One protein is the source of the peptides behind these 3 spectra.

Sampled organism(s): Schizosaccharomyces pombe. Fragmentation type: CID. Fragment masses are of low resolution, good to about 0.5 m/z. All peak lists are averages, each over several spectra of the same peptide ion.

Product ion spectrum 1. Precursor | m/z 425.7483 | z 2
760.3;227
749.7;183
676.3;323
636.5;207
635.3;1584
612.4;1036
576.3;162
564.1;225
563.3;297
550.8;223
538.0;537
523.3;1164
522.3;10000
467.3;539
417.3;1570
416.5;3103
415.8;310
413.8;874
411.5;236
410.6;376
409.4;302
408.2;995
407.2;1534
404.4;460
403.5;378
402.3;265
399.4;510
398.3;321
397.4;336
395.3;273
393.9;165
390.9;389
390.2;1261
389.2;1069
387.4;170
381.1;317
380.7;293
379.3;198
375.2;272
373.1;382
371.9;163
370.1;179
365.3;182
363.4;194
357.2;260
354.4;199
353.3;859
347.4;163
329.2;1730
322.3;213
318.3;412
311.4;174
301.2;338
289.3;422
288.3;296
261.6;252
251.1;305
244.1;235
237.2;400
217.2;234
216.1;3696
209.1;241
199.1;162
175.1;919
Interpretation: TNIPHIR
How sure: probable, 95%
Annotated peaks:
760.3;227 = ?
749.7;183 = ?
676.3;323 = b6
636.5;207 = ?
635.3;1584 = y5
612.4;1036 = ?
576.3;162 = ?
564.1;225 = ?
563.3;297 = b5
550.8;223 = ?
538.0;537 = ?
523.3;1164 = y4 iso1
522.3;10000 = y4
467.3;539 = ?
417.3;1570 = ?
416.5;3103 = p-H2O++
415.8;310 = ?
413.8;874 = ?
411.5;236 = ?
410.6;376 = ?
409.4;302 = ?
408.2;995 = ?
407.2;1534 = y3-H2O
404.4;460 = ?
403.5;378 = ?
402.3;265 = ?
399.4;510 = ?
398.3;321 = ?
397.4;336 = ?
395.3;273 = ?
393.9;165 = ?
390.9;389 = ?
390.2;1261 = ?
389.2;1069 = ?
387.4;170 = ?
381.1;317 = ?
380.7;293 = ?
379.3;198 = ?
375.2;272 = y6++
373.1;382 = ?
371.9;163 = ?
370.1;179 = ?
365.3;182 = ?
363.4;194 = ?
357.2;260 = ?
354.4;199 = ?
353.3;859 = ?
347.4;163 = ?
329.2;1730 = b3
322.3;213 = ?
318.3;412 = ?
311.4;174 = ?
301.2;338 = a3
289.3;422 = ?
288.3;296 = y2
261.6;252 = y4++
251.1;305 = ?
244.1;235 = ?
237.2;400 = ?
217.2;234 = ?
216.1;3696 = b2
209.1;241 = ?
199.1;162 = b2-NH3
175.1;919 = y1

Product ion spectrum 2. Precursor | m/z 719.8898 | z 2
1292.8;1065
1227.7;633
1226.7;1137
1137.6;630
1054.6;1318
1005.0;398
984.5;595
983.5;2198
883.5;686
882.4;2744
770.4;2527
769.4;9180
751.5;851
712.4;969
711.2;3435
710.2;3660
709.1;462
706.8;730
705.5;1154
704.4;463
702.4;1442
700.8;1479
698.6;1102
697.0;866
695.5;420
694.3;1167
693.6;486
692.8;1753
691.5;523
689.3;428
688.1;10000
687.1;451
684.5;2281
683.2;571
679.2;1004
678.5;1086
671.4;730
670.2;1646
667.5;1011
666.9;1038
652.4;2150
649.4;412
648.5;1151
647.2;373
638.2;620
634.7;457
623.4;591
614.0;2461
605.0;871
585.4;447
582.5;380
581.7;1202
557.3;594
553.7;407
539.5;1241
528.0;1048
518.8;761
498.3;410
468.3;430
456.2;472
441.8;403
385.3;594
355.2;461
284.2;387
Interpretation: VIGDATLGPM[Oxidation]LAHK
How sure: secure, 99%
Annotated peaks:
1292.8;1065 = b13
1227.7;633 = y12 iso1
1226.7;1137 = y12
1137.6;630 = b12-H2O
1054.6;1318 = y10
1005.0;398 = ?
984.5;595 = y9 iso1
983.5;2198 = y9
883.5;686 = y8 iso1
882.4;2744 = y8
770.4;2527 = y7 iso1
769.4;9180 = y7
751.5;851 = ?
712.4;969 = ?
711.2;3435 = ?
710.2;3660 = ?
709.1;462 = ?
706.8;730 = ?
705.5;1154 = ?
704.4;463 = ?
702.4;1442 = ?
700.8;1479 = ?
698.6;1102 = ?
697.0;866 = ?
695.5;420 = ?
694.3;1167 = y6-H2O
693.6;486 = ?
692.8;1753 = ?
691.5;523 = ?
689.3;428 = ?
688.1;10000 = ?
687.1;451 = ?
684.5;2281 = ?
683.2;571 = ?
679.2;1004 = ?
678.5;1086 = ?
671.4;730 = ?
670.2;1646 = b7 or y13++
667.5;1011 = ?
666.9;1038 = ?
652.4;2150 = b7-H2O
649.4;412 = ?
648.5;1151 = ?
647.2;373 = ?
638.2;620 = ?
634.7;457 = ?
623.4;591 = ?
614.0;2461 = y12++
605.0;871 = y12-H2O++
585.4;447 = y11++
582.5;380 = ?
581.7;1202 = ?
557.3;594 = b6
553.7;407 = ?
539.5;1241 = ?
528.0;1048 = y10++
518.8;761 = ?
498.3;410 = ?
468.3;430 = y4
456.2;472 = b5
441.8;403 = y8++
385.3;594 = ?
355.2;461 = y3
284.2;387 = y2

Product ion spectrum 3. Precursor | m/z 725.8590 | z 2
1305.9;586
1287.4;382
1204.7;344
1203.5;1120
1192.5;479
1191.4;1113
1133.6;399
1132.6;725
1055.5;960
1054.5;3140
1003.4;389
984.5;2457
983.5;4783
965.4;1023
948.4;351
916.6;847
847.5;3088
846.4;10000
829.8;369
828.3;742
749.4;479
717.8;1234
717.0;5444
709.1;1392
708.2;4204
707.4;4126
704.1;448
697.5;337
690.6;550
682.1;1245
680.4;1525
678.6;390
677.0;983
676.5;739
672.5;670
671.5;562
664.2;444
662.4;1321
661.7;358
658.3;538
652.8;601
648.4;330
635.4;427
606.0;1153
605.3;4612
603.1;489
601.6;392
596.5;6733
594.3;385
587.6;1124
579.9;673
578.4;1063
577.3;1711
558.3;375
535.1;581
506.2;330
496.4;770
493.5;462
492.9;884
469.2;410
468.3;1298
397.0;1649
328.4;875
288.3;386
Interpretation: VC[Carbamidomethyl]HAHPTLSEATK
How sure: secure, 99%
Annotated peaks:
1305.9;586 = ?
1287.4;382 = ?
1204.7;344 = b11 iso1
1203.5;1120 = b11
1192.5;479 = y11 iso1
1191.4;1113 = y11
1133.6;399 = b10 iso1
1132.6;725 = b10
1055.5;960 = y10 iso1
1054.5;3140 = y10
1003.4;389 = b9
984.5;2457 = y9 iso1
983.5;4783 = y9
965.4;1023 = y9-H2O
948.4;351 = ?
916.6;847 = b8
847.5;3088 = y8 iso1
846.4;10000 = y8
829.8;369 = ?
828.3;742 = y8-H2O
749.4;479 = y7
717.8;1234 = ?
717.0;5444 = p-H2O++
709.1;1392 = ?
708.2;4204 = ?
707.4;4126 = ?
704.1;448 = ?
697.5;337 = ?
690.6;550 = ?
682.1;1245 = ?
680.4;1525 = ?
678.6;390 = ?
677.0;983 = ?
676.5;739 = y12++
672.5;670 = ?
671.5;562 = ?
664.2;444 = ?
662.4;1321 = ?
661.7;358 = ?
658.3;538 = ?
652.8;601 = ?
648.4;330 = y6
635.4;427 = ?
606.0;1153 = ?
605.3;4612 = b5
603.1;489 = ?
601.6;392 = ?
596.5;6733 = y11++
594.3;385 = ?
587.6;1124 = ?
579.9;673 = ?
578.4;1063 = ?
577.3;1711 = a5
558.3;375 = ?
535.1;581 = y5
506.2;330 = ?
496.4;770 = ?
493.5;462 = ?
492.9;884 = ?
469.2;410 = b4 iso1
468.3;1298 = b4
397.0;1649 = b3
328.4;875 = ?
288.3;386 = ?

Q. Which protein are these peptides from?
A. Dihydrolipoyl dehydrogenase, mitochondrial (dld1, O00087).

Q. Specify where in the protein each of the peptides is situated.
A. TNIPHIR (347-353), VIGDATLGPMLAHK (354-367), VCHAHPTLSEATK (485-497).

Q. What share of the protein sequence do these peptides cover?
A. A total of 34 of 511 residues (7%).